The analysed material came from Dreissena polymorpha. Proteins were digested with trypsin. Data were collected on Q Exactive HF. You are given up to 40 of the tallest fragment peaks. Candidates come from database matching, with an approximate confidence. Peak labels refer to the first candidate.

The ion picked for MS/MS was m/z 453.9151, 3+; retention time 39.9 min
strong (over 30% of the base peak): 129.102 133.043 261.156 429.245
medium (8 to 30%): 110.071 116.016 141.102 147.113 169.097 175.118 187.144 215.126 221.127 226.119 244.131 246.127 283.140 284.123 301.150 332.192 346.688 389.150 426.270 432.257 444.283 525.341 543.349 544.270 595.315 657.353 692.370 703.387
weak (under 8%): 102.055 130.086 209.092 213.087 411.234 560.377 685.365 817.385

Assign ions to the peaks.
y1 at 147.113; y2 at 261.156; y3 at 332.192; y4 at 429.245; y4++ at 215.126; y5 at 544.270; y6 at 657.353; y7 at 817.385; b4 at 444.283; b5 at 543.349; y1-H2O at 129.102; y1-NH3 at 130.086; y2-NH3 at 244.131; y4-H2O at 411.234; b4-H2O at 426.270; b5-H2O at 525.341; b6-H2O at 685.365; PA-CO internal at 141.102; PA internal at 169.097; DP internal at 213.087; PAN internal at 283.140; DPA internal at 284.123; C(+57.02)LD internal at 389.150; immonium C(cam) at 133.043

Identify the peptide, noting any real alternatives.
KTITVC(+57.02)LDPANK, confident

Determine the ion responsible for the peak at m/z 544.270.
Peak at m/z 544.270, assigned y5: the last 5 residues (DPANK), charge 1+.

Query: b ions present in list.
b4 and b5.

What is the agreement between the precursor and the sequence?
From the calculated m/z, 453.9149, an error of +0.5 ppm follows.